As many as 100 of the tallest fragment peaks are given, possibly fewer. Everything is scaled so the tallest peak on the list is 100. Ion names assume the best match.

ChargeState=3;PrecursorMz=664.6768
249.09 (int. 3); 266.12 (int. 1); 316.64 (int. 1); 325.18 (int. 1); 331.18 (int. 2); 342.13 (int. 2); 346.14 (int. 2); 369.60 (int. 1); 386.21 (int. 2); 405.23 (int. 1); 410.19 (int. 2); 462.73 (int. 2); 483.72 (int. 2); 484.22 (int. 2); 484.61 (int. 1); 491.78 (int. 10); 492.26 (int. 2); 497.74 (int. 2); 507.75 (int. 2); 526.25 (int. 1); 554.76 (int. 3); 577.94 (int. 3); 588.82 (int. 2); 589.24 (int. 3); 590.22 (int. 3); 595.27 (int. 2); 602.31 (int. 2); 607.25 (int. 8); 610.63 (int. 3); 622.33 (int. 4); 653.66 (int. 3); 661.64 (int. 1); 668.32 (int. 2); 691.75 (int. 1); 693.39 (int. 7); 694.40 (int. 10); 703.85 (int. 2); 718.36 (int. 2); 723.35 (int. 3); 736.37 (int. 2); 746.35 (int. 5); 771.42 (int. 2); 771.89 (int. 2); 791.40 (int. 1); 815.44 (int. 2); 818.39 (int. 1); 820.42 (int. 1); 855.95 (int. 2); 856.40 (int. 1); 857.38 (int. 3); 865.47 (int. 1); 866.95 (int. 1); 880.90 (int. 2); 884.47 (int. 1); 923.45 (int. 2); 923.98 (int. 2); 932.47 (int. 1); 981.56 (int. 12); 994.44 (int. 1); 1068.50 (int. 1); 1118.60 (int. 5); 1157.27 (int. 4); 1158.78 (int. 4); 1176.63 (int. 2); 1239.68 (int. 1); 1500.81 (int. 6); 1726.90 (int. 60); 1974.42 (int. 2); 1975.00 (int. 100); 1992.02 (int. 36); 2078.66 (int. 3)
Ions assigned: 1726.90 is y_16, 1992.02 is prec, 981.56 is y_9, 607.25 is b_5, 693.39 is y_13(2+), 1500.81 is y_14, 1118.60 is y_10, 590.22 is b_5-NH3, 554.76 is b_10(2+), 857.38 is b_8-NH3, 589.24 is b_5-H2O, 771.42 is y_7, 342.13 is int PED, 602.31 is b_11-H2O(2+), 923.45 is b_17(2+), 668.32 is b_12-NH3(2+), 923.98 is y_17-NH3(2+), 386.21 is y_7(2+), 856.40 is b_8-H2O, 994.44 is b_9-NH3, 932.47 is y_17(2+), 266.12 is b_2
ID: QHPEDPIGHPIMHLSGVK (confidence 99%)
Modifications: none
Chemical formula: C88H138N26O25S
Calculated mass: 1991.0047 Da
Explained intensity: 43%
Bond coverage: 9 of 17
From protein: Aldehyde oxidase (AOX1, Q06278)

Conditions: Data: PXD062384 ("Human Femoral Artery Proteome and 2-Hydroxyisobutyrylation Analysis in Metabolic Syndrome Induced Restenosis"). The origin of the sample is Homo sapiens. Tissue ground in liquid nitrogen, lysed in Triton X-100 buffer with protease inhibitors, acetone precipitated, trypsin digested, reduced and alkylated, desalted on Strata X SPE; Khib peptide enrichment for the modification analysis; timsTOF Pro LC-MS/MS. The proteins underwent trypsin digestion. Note that the instrument was timsTOF Pro. Fragment peaks have been charge-reduced to 1+ wherever their charge could be determined.